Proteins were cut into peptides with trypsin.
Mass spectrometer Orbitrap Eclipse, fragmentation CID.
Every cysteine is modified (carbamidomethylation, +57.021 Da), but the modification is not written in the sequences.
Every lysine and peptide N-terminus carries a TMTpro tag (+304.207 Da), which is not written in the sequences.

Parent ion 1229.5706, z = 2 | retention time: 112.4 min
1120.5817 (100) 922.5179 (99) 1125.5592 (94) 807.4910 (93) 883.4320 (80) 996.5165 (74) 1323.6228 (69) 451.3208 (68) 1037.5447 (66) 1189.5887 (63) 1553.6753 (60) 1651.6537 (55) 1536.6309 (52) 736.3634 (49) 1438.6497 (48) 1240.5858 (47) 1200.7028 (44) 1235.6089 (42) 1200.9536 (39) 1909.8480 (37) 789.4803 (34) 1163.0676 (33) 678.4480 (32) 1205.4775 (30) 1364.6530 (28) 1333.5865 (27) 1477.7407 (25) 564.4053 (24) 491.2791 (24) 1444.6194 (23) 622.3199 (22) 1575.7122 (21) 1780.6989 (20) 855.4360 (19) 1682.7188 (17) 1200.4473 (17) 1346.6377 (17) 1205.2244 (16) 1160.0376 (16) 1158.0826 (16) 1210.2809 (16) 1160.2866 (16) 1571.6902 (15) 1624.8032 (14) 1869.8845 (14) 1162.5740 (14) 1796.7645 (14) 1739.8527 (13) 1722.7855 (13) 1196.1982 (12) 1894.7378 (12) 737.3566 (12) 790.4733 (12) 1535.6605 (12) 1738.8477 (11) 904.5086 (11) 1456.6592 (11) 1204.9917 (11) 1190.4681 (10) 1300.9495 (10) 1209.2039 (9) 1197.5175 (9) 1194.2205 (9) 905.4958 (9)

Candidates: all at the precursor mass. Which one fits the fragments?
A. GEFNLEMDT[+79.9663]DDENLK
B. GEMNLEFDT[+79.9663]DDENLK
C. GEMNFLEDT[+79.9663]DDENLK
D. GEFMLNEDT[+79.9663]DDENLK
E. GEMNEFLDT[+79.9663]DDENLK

Candidate C.

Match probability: 99%
Labelled peaks: 451.3208 (y1) | 491.2791 (b2) | 564.4053 (y2) | 622.3199 (b3) | 678.4480 (y3) | 736.3634 (b4) | 789.4803 (y4-H2O) | 807.4910 (y4) | 855.4360 (a5) | 883.4320 (b5) | 904.5086 (y5-H2O) | 905.4958 (y5-NH3) | 922.5179 (y5) | 996.5165 (b6) | 1037.5447 (y6) | 1120.5817 (y7-H3PO4) | 1125.5592 (b7) | 1235.6089 (y8-H3PO4) | 1240.5858 (b8) | 1323.6228 (b9-H3PO4) | 1333.5865 (y8) | 1364.6530 (y9-H3PO4) | 1438.6497 (b10-H3PO4) | 1444.6194 (y9-H2O) | 1477.7407 (y10-H3PO4) | 1536.6309 (b10) | 1553.6753 (b11-H3PO4) | 1575.7122 (y10) | 1624.8032 (y11-H3PO4) | 1651.6537 (b11) | 1682.7188 (b12-H3PO4) | 1722.7855 (y11) | 1738.8477 (y12-H3PO4) | 1739.8527 (y12-H3PO4 M+1) | 1780.6989 (b12) | 1796.7645 (b13-H3PO4) | 1869.8845 (y13-H3PO4) | 1894.7378 (b13) | 1909.8480 (b14-H3PO4)